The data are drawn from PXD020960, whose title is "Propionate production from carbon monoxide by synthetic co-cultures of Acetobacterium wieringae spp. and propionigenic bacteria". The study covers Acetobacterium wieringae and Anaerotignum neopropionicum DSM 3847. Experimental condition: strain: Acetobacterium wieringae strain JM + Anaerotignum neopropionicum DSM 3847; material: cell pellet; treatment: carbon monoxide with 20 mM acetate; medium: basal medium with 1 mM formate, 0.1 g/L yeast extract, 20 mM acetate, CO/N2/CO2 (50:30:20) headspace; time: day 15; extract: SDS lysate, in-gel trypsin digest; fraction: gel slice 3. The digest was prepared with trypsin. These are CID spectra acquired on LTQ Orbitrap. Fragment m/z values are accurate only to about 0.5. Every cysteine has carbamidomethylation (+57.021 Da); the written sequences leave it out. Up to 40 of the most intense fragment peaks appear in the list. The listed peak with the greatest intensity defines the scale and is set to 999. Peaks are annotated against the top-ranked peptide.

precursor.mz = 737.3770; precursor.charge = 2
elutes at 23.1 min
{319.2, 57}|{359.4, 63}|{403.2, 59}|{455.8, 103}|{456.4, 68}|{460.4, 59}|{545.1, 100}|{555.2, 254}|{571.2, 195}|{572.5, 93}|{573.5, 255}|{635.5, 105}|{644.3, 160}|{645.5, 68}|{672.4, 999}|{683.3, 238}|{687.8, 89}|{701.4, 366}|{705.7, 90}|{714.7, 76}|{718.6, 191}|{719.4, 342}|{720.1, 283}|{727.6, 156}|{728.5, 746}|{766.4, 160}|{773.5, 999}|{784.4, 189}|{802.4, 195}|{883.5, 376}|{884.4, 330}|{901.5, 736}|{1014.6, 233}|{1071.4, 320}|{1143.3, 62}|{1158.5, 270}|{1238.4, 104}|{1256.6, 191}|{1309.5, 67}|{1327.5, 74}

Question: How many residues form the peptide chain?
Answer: 14 residues in total.

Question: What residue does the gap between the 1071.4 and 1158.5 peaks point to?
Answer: The step is 87.1; serine (S) has residue mass 87.0 and matches it.

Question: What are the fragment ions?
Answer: b4 (403.2) | b5 (460.4) | a6 (545.1) | b6-H2O (555.2) | b6 (573.5) | y12-H2O^2+ (635.5) | y12^2+ (644.3) | y6 (672.4) | b7-H2O (683.3) | y13^2+ (687.8) | b7 (701.4) | p-H2O^2+ (728.5) | y7 (773.5) | b8-H2O (784.4) | b8 (802.4) | y8 (901.5) | y9 (1014.6) | y10 (1071.4) | b11 (1143.3) | y11 (1158.5) | b12 (1256.6) | b13-H2O (1309.5) | b13 (1327.5)

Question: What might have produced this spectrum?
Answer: {"VSESGIQTPEDIAK": "near certain, 99%"}

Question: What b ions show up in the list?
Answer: b4, b5, b6, b7, b8, b11, b12 and b13.